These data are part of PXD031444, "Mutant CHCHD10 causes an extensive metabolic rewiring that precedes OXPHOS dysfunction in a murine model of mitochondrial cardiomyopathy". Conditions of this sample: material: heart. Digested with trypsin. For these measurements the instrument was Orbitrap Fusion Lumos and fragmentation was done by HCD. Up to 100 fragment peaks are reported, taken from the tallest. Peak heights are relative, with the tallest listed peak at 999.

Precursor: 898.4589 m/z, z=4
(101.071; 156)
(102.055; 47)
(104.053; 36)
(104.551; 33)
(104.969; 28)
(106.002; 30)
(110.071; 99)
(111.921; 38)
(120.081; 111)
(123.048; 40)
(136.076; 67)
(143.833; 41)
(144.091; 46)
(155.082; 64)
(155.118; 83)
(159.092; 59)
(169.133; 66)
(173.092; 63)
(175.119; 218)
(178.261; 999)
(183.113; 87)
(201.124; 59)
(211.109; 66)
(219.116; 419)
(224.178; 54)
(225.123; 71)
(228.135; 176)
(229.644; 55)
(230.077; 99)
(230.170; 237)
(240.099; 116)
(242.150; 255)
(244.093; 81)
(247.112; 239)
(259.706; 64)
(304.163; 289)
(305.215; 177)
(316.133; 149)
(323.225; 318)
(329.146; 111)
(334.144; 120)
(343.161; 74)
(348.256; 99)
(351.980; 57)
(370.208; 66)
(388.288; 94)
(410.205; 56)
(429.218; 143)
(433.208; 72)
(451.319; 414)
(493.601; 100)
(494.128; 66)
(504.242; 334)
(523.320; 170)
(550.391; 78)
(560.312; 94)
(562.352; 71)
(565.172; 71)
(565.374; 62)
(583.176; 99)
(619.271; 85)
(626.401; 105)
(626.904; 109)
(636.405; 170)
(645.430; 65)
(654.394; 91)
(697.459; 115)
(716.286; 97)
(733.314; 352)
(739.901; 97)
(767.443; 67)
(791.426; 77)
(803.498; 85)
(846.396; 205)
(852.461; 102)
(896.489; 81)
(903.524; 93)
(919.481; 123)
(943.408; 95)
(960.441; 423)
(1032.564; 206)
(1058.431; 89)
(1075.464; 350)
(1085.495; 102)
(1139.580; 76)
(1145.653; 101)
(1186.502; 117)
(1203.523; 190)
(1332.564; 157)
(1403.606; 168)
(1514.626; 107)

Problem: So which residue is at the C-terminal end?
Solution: Arginine, R.

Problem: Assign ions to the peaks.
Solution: 960.441 is y8; 219.116 is a2; 733.314 is y6; 1075.464 is y9; 504.242 is y4; 304.163 is y2; 247.112 is b2; 175.119 is y1; 846.396 is y7; 1203.523 is y10; 305.215 is intact tag; 1403.606 is y12; 1332.564 is y11; 101.071 is imm(Q); 316.133 is b3-H2O; 429.218 is b4-H2O; 334.144 is b3; 1186.502 is y10-NH3; 329.146 is int. QAE; 1514.626 is y13-NH3; 739.901 is b10++; 716.286 is y6-NH3; 943.408 is y8-NH3; 560.312 is b5; 1058.431 is y9-NH3; 183.113 is b2-CH4SO; 803.498 is int. LQEK[+304.2071]; 619.271 is y5; 791.426 is int. EK[+304.2071]ND; 343.161 is int. NDL; 433.208 is y3; 370.208 is int. QLQ; 102.055 is imm(E); 104.053 is imm(M)

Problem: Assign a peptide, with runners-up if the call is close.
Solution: M[+15.9949]VSLLQEK[+304.2071]NDLQLQVQAEQDNLNDAEER
Match probability: 99%
Competing matches: nothing close

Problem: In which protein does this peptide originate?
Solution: Myosin-6 (Myh6, Q02566), residues 879 to 906.